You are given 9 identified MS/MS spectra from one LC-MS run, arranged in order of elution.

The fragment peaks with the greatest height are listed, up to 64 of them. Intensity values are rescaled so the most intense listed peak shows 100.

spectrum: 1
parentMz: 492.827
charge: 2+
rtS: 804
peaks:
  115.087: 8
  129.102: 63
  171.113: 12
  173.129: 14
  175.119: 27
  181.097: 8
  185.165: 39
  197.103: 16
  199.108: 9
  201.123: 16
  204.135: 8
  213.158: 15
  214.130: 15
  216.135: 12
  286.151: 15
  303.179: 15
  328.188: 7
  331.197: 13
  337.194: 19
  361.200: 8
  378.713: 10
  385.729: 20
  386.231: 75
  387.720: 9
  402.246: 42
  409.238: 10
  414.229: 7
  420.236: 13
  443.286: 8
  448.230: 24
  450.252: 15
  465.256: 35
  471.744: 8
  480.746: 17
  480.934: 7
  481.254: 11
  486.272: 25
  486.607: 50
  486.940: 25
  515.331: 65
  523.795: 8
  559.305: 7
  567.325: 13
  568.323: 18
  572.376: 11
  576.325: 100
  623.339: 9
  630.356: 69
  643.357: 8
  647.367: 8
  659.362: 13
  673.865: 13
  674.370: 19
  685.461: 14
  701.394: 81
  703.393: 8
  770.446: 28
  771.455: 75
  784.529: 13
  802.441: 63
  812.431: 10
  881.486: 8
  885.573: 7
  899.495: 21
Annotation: 129.102 y(1)-H2O+, 201.123 b(2)+, 685.461 y(6)+, 173.129 a(2)+, 331.197 y(3)+, 784.529 y(7)+, 216.135 y(2)-H2O+, 572.376 y(5)+, 443.286 y(8)++, 885.573 y(8)+
Proposed sequence: VTVILKPSK
Assignment confidence: strong, 90%
Other contenders: nothing close
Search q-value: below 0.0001
Residues whose order the peaks leave open: L5-K6, P7-K9

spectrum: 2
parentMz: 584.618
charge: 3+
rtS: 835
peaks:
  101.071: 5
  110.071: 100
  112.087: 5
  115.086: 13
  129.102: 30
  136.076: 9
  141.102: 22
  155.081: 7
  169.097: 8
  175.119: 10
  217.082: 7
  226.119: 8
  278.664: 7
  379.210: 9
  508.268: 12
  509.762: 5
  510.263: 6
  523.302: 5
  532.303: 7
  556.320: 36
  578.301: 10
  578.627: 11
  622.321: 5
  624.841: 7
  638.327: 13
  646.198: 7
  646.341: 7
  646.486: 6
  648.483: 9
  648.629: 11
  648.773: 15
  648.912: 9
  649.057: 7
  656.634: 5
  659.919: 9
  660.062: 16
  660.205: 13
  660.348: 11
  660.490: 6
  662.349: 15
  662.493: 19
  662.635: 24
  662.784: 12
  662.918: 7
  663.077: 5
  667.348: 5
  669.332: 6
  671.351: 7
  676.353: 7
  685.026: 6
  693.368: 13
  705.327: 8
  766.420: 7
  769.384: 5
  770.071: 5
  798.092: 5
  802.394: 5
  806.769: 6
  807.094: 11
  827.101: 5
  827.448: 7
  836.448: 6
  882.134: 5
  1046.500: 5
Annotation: 556.320 y(5)+, 175.119 y(1)+, 136.076 imm Y, 278.664 y(5)++, 671.351 y(6)+, 101.071 imm Q, 112.087 imm R-NH3, 802.394 y(7)+
Proposed sequence: EGDKKTYQMDPGNIR
Assignment confidence: strong, 90%
Other contenders: nothing close
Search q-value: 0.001
Residues whose order the peaks leave open: E1-Q8, P11-I14

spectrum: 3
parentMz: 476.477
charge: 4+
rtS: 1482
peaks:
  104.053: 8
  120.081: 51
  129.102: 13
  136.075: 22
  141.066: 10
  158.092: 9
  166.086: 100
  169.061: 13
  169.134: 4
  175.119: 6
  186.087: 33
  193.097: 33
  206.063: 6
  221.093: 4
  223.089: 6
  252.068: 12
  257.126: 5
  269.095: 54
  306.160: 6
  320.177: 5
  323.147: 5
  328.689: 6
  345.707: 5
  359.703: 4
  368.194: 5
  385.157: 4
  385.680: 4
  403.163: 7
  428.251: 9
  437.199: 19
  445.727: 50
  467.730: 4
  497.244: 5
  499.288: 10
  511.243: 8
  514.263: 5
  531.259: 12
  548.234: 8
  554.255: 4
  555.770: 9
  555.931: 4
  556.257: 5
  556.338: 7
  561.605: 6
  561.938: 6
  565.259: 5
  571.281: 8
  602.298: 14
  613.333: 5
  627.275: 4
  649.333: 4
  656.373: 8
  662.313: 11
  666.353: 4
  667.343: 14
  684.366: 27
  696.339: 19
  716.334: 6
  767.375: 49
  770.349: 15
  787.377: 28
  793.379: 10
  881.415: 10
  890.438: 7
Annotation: 193.097 a(2)+, 136.075 imm Y, 437.199 y(3)+, 662.313 y(5)+, 793.379 y(13)++, 555.770 b(10)++, 158.092 y(1)-NH3+, 104.053 imm M, 548.234 y(4)-NH3+, 561.938 y(14)+++ isotope, 175.119 y(1)+, 306.160 y(2)+, 561.605 y(14)+++, 323.147 y(5)-NH3++, 565.259 y(4)+, 221.093 b(2)+
Proposed sequence: GYPVDRLHGDMPQMMR
Assignment confidence: very strong, 99%
Other contenders: nothing close
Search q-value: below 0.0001
Residues whose order the peaks leave open: G1-Y2, V4-D10
Likely interfering peptide: ANAKEGLCF (2+), giving 166.086 y(1)+, 186.087 b(2)+, 257.126 b(3)+, 269.095 y(2)+, 514.263 b(5)+, 571.281 b(6)+, 684.366 b(7)+, 696.339 y(6)+, 767.375 y(7)+, 787.377 b(8)+, 881.415 y(8)+

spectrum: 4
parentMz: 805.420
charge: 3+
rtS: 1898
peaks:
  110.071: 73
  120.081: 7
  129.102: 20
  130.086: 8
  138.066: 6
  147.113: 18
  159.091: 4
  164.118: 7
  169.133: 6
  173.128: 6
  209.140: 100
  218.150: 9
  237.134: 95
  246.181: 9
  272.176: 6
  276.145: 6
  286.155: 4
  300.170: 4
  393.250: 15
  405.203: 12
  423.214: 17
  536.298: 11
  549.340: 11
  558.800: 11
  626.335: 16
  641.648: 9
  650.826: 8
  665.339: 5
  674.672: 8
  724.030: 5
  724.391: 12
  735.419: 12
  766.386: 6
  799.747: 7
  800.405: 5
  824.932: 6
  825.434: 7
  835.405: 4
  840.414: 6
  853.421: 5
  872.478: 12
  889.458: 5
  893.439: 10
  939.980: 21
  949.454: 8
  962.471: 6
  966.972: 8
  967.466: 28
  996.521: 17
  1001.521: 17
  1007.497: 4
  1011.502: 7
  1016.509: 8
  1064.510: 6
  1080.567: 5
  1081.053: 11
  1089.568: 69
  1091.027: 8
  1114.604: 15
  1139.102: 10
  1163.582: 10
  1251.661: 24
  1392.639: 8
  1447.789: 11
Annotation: 209.140 a(2)+, 237.134 b(2)+, 110.071 imm H, 1089.568 y(18)++, 967.466 b(8)+, 1251.661 y(10)+, 939.980 y(16)++, 129.102 y(1)-H2O+, 147.113 y(1)+, 1001.521 y(8)+, 423.214 b(3)+, 996.521 y(17)++, 626.335 y(10)++, 393.250 y(3)+, 1114.604 y(9)+, 405.203 b(3)-H2O+, 872.478 y(7)+, 735.419 y(6)+, 724.391 y(12)++, 549.340 y(5)+, 1447.789 y(12)+, 1081.053 y(18)-NH3++, 536.298 b(4)+, 1139.102 y(19)++, 1163.582 b(10)+, 246.181 y(2)+, 650.826 b(11)++, 949.454 b(8)-H2O+, 130.086 y(1)-NH3+, 1011.502 b(17)++, 120.081 imm F, 799.747 prec-NH3+++, 825.434 y(14)++ isotope, 272.176 int(WL-CO), 1064.510 b(9)+, 766.386 b(6)+, 840.414 b(14)++, 824.932 y(14)++, 889.458 y(15)++, 853.421 b(7)+, 835.405 b(7)-H2O+, 300.170 int(WL), 286.155 int(VW), 159.091 imm W
Proposed sequence: HVWLTESNPVHIEHWGVFVK
Assignment confidence: very strong, 99%
Other contenders: nothing close
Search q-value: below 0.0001
Residues whose order the peaks leave open: G16-V17

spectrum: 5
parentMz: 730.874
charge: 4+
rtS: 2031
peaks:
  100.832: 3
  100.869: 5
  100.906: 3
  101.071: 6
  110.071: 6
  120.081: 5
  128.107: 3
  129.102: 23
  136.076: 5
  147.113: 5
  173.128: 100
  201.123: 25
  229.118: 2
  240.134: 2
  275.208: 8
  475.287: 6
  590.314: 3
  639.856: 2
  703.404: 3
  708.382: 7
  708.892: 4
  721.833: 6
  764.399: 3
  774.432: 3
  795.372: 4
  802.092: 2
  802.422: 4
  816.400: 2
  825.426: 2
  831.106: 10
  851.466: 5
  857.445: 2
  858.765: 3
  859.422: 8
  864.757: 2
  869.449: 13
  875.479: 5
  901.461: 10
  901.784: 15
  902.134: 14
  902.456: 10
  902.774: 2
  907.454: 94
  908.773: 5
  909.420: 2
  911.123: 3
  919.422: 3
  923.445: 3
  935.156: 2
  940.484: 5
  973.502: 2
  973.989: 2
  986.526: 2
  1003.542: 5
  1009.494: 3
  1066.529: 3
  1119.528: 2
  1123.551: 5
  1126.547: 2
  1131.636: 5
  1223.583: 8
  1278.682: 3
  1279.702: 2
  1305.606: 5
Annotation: 173.128 a(2)+, 907.454 y(24)+++, 201.123 b(2)+, 129.102 y(1)-H2O+, 869.449 y(23)+++, 831.106 y(22)+++, 901.461 y(16)++, 1223.583 b(22)++, 275.208 y(2)+, 708.382 y(12)++, 110.071 imm H, 475.287 y(4)+, 101.071 imm Q, 1131.636 y(10)+, 940.484 y(25)+++, 147.113 y(1)+, 875.479 y(8)+, 1003.542 y(9)+, 120.081 imm F, 802.422 y(21)+++ isotope, 590.314 y(5)+, 1278.682 y(11)+, 764.399 y(20)+++, 703.404 y(6)+, 774.432 y(7)+, 639.856 y(11)++, 857.445 b(8)+, 986.526 y(9)-NH3+, 1119.528 b(10)+, 802.092 y(21)+++, 229.118 int(VE)
Proposed sequence: TVNDSLARFDASVEHFKQTALDAEKK
Assignment confidence: very strong, 99%
Other contenders: nothing close
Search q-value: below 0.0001
Residues whose order the peaks leave open: A7-R8, F9-D10, A11-E14, A23-E24

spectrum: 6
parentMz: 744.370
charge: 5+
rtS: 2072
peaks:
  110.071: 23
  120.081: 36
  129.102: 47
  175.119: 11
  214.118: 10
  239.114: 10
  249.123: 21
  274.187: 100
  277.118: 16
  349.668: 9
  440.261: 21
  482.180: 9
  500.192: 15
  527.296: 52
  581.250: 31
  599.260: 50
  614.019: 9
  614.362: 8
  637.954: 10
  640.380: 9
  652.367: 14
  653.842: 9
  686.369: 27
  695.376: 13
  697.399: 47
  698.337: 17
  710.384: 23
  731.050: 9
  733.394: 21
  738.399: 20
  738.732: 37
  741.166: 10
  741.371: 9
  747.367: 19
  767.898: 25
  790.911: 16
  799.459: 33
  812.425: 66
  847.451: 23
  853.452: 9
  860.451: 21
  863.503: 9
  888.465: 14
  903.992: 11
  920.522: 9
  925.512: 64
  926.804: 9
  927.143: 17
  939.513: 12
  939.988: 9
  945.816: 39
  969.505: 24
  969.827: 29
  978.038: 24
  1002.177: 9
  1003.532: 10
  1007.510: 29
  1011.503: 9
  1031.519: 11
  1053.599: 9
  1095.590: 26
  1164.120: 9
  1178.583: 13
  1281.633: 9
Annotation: 274.187 y(2)+, 599.260 b(6)+, 945.816 y(26)+++, 120.081 imm F, 581.250 b(6)-H2O+, 1007.510 y(28)+++, 1095.590 y(19)++, 969.505 y(27)+++, 110.071 imm H, 847.451 y(14)++, 733.394 y(12)++, 249.123 int(FT), 927.143 y(25)+++ isotope, 698.337 b(7)+, 790.911 y(13)++, 500.192 b(5)+, 888.465 y(24)+++, 939.513 y(16)++, 175.119 y(1)+, 903.992 y(15)++, 214.118 int(VN), 239.114 b(2)+, 637.954 b(20)+++, 1003.532 y(17)++, 349.668 b(7)++, 926.804 y(25)+++, 1164.120 y(20)++, 482.180 b(5)-H2O+
Proposed sequence: HTCASVVNAGDGAHAHPSQALLDSFTIREVFPDVR
Assignment confidence: very strong, 99%
Other contenders: nothing close
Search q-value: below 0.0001
Residues whose order the peaks leave open: H1-T2, C3-S5, G12-A15, P17-S18, S24-D33

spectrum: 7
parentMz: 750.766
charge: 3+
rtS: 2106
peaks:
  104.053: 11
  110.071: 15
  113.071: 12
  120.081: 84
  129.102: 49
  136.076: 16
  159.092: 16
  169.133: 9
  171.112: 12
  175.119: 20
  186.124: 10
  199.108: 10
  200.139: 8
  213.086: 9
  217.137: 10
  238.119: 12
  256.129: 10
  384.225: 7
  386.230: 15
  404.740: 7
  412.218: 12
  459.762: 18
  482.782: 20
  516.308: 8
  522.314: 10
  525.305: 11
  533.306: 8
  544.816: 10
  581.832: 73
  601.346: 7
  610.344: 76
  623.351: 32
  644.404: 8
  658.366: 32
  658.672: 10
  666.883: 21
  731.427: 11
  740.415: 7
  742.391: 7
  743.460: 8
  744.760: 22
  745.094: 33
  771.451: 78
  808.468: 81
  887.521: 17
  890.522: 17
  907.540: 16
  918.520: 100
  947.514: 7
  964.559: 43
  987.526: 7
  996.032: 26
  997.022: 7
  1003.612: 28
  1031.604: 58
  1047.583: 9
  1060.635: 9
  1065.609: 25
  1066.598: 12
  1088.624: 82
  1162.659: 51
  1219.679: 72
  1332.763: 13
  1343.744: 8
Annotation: 918.520 b(8)+, 120.081 imm F, 1088.624 b(10)+, 808.468 y(7)+, 771.451 b(7)+, 610.344 y(12)++, 581.832 y(11)++, 1219.679 y(12)+, 1031.604 b(9)+, 1162.659 y(11)+, 964.559 y(9)+, 745.094 prec-NH3+++, 658.366 b(6)+, 623.351 y(5)+, 1003.612 a(9)+, 1065.609 y(10)+, 744.760 prec-H2O+++, 666.883 y(13)++, 175.119 y(1)+, 482.782 y(9)++, 459.762 b(8)++, 890.522 a(8)+, 136.076 imm Y, 907.540 y(8)+, 386.230 b(7)++, 1332.763 y(13)+, 238.119 int(GPT-H2O), 171.112 int(IG), 412.218 int(PTGVG), 544.816 b(10)++, 186.124 int(GK), 256.129 int(GPT), 199.108 int(PT), 1047.583 y(20)++, 1060.635 a(10)+, 516.308 b(9)++, 743.460 a(7)+, 533.306 y(10)++, 1343.744 b(13)+, 404.740 y(7)++, 740.415 y(14)++
Proposed sequence: RPIGSFLFLGPTGVGKTYLAR
Assignment confidence: very strong, 99%
Other contenders: nothing close
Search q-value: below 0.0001
Residues whose order the peaks leave open: P2-F6, G15-K16, T17-A20

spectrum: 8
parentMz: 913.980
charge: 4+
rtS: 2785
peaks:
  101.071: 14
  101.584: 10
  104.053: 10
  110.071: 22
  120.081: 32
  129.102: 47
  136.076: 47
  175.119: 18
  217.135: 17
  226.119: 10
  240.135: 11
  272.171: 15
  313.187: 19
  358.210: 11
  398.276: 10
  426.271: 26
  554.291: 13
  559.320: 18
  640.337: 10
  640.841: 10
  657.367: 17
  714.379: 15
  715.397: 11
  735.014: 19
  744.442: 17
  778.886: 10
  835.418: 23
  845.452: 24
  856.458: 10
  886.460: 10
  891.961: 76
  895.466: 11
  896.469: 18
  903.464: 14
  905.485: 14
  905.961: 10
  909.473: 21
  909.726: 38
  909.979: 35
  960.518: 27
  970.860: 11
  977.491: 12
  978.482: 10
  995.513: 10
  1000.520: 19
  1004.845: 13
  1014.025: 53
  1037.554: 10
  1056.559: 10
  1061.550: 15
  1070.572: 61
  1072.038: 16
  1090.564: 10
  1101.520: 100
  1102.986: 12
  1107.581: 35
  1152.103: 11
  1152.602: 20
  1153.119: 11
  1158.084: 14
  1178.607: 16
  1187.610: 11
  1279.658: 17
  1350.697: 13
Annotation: 891.961 b(17)++, 1070.572 b(20)++, 1014.025 b(19)++, 136.076 imm Y, 909.726 prec-NH3++++, 1107.581 y(10)+, 909.979 prec-NH3++++ isotope, 120.081 imm F, 960.518 y(9)+, 845.452 y(32)++++, 835.418 b(16)++, 909.473 prec-H2O++++, 1152.602 b(21)++ isotope, 313.187 int(KSP), 175.119 y(1)+, 559.320 y(5)+, 744.442 y(7)+, 1279.658 y(12)+, 1178.607 y(11)+, 1061.550 b(20)-H2O++, 101.071 imm Q, 554.291 y(10)++, 1350.697 y(13)+, 1187.610 b(22)++, 1152.103 b(21)++, 358.210 y(3)-NH3+, 640.841 y(12)++ isotope, 1090.564 y(10)-NH3+, 778.886 b(15)++, 640.337 y(12)++
Proposed sequence: (pyro)-QYDAIRDGARPTGTAILPFLYATAFDTGKSPVTR
Assignment confidence: strong, 90%
Other contenders: nothing close
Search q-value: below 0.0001
Residues whose order the peaks leave open: Q1-Y2, D3-A15, P18-F19, D26-T27, G28-K29, S30-T33

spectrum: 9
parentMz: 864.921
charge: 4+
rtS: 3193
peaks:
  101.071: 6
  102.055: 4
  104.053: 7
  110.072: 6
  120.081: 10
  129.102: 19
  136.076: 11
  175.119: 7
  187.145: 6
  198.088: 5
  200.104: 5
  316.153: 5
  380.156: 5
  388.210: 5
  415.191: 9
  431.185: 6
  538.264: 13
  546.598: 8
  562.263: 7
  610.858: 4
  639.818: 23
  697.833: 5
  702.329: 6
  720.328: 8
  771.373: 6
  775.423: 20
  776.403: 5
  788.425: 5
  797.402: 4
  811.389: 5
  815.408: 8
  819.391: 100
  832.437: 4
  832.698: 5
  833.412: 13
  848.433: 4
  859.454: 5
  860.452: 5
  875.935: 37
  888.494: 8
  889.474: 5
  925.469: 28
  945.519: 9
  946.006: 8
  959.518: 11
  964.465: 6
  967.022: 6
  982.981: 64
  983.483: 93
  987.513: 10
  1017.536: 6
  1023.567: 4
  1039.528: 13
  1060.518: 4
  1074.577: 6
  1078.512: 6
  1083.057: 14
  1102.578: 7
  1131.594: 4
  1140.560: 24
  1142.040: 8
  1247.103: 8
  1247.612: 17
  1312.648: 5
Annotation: 819.391 y(14)++, 983.483 y(17)++ isotope, 982.981 y(17)++, 875.935 y(15)++, 925.469 y(16)++, 1140.560 y(20)++, 639.818 y(11)++, 1247.612 y(23)++ isotope, 1083.057 y(19)++, 833.412 b(9)+, 1039.528 y(18)++, 538.264 y(4)+, 120.081 imm F, 415.191 b(5)+, 815.408 b(9)-H2O+, 1247.103 y(23)++, 720.328 b(8)+, 546.598 y(14)+++, 104.053 imm M, 562.263 b(6)+, 175.119 y(1)+, 1078.512 b(12)+, 101.071 imm Q, 702.329 b(8)-H2O+, 964.465 b(10)+, 200.104 int(AQ), 198.088 b(3)-H2O+, 1312.648 y(24)++, 316.153 int(DSI), 102.055 imm E
Proposed sequence: GSAQAFSAIMGGVDSIDVLPFDAAVRMPDEFSR
Assignment confidence: very strong, 99%
Other contenders: nothing close
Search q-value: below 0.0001
Residues whose order the peaks leave open: G1-A5, S7-A8, P20-D22, A23-D29, E30-S32

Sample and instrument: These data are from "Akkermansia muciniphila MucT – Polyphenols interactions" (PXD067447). The origin of the sample is Akkermansia muciniphila ATCC BAA-835. The sample: strain: MucT (ATCC BAA-835); material: cells; medium: basal medium; treatment: vehicle control; time: 21 h. Protein cleavage by trypsin. Mass spectrometer: Orbitrap Exploris 480. Fragmentation method: HCD.